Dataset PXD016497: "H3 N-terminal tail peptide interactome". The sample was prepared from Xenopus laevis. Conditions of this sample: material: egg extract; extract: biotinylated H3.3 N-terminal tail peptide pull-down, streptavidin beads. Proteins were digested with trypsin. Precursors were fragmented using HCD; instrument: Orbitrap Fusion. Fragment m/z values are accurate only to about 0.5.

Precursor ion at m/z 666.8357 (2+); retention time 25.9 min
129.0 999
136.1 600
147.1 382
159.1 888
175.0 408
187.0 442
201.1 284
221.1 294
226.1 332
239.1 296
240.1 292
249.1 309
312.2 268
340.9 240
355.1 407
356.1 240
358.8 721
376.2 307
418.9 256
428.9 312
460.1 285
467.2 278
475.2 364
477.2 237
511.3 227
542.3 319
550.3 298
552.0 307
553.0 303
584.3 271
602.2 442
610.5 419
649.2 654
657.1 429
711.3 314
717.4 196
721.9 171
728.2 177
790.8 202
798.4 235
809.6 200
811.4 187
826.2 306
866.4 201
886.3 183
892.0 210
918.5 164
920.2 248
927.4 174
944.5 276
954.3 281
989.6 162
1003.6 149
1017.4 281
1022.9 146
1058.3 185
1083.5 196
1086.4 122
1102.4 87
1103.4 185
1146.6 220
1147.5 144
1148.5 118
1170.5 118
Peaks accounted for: 147.1 is y(1) +K | 376.2 is y(3) +TQ | 475.2 is y(4) +V | 717.4 is y(6) +LE | 1017.4 is y(9) +GEN | 1146.6 is y(10) +E | 187.0 is b(2) +SV | 1058.3 is b(10) | 129.0 is y(1)-H2O | 355.1 is b(4)-H2O | 711.3 is b(7)-H2O | 159.1 is a(2) | 1147.5 is y(10) iso1
Top candidate: SVEGENLEVTQK
P(correct): 99%
Mods: none
Formula: C55H93N15O23
Share of listed intensity explained: 27%
Cleavages seen: 7 of 11
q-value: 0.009
From protein: Centromere-associated protein E (cenpe.L, A0A1L8HV01)
Species: Xenopus laevis
Observed mass: 1331.657 Da